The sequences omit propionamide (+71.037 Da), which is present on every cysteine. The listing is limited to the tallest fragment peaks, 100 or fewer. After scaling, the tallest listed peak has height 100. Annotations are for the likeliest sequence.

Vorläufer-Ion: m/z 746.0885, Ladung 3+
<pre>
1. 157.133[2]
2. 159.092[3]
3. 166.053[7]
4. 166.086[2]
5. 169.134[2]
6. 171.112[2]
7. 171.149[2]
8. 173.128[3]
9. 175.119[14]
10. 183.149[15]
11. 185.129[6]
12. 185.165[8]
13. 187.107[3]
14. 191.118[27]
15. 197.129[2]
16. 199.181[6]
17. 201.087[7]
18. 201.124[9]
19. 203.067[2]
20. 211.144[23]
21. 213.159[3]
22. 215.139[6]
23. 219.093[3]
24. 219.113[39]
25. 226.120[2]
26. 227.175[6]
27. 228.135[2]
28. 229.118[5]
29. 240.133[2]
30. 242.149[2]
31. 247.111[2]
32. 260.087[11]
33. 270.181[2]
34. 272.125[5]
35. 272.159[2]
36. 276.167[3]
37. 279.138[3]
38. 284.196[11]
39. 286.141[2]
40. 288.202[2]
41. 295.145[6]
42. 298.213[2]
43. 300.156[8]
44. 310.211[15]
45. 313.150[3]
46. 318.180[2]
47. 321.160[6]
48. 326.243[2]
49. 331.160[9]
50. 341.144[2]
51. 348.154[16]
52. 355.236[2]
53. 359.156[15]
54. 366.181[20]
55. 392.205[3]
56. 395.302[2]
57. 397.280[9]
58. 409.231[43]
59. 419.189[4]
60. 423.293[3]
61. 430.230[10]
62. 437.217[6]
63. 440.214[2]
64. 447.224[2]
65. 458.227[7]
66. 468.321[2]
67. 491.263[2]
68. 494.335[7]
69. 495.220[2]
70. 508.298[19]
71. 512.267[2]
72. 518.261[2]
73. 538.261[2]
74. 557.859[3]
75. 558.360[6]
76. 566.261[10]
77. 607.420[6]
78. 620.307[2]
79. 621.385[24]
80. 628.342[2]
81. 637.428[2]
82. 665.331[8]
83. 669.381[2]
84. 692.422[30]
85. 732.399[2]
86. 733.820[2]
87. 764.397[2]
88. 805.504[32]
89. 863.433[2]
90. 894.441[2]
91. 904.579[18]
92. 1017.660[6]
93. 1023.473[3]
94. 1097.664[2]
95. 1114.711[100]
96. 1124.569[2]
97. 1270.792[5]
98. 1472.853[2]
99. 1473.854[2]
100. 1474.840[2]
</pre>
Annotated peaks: 175.119 (y1 +R), 409.231 (y3 +PH), 508.298 (y4 +V), 621.385 (y5 +L), 692.422 (y6 +A), 805.504 (y7 +L), 904.579 (y8 +V), 1017.660 (y9 +L), 1114.711 (y10 +P), 557.859 (y10^2), 1270.792 (y12 +GV), 1472.853 (y14 +SD), 219.113 (b2 +AF), 366.181 (b3 +F), 437.217 (b4 +A), 566.261 (b5 +E), 665.331 (b6 +V), 764.397 (b7 +V), 1023.473 (b10 +SDG), 392.205 (y3-17), 191.118 (a2), 157.133 (internal LA-28), 169.134 (internal VP-28), 183.149 (internal PL-28), 185.129 (internal LA), 185.165 (internal LV-28), 187.107 (internal VS), 197.129 (internal VP), 201.087 (internal AE), 201.124 (internal EV-28), 203.067 (internal SD), 211.144 (internal PL), 213.159 (internal LV), 229.118 (internal EV), 260.087 (internal SDG), 272.125 (internal DGV), 284.196 (internal VLA), 295.145 (internal FF), 298.213 (internal LAL), 300.156 (internal AEV), 310.211 (internal VPL), 326.243 (internal LVL), 348.154 (internal FAE), 359.156 (internal VSDG), 397.280 (internal LVLA), 423.293 (internal PLVL), 447.224 (internal FAEV), 494.335 (internal PLVLA), 607.420 (internal PLVLAL), 1473.854 (y14 13C)
Suggested sequence: AFFAEVVSDGVPLVLALVPHR - firm, 99%
Modified residues: none; Bond coverage: 17 of 20; From protein: Neurobeachin-like protein 2 (NBEAL2, Q6ZNJ1); Protein positions: 2374-2394; Precursor neutral mass: 2235.244 Da

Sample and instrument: The sample comes from Homo sapiens. Conditions of this sample: material: cerebral thrombus; clinical group: acute ischemic stroke with large vessel occlusion; treatment: mechanical thrombectomy; extract: gel portion 130-40 kDa, in-gel tryptic digest. Digestion of the proteins employed trypsin. Fragmentation by HCD; spectra measured on Q Exactive.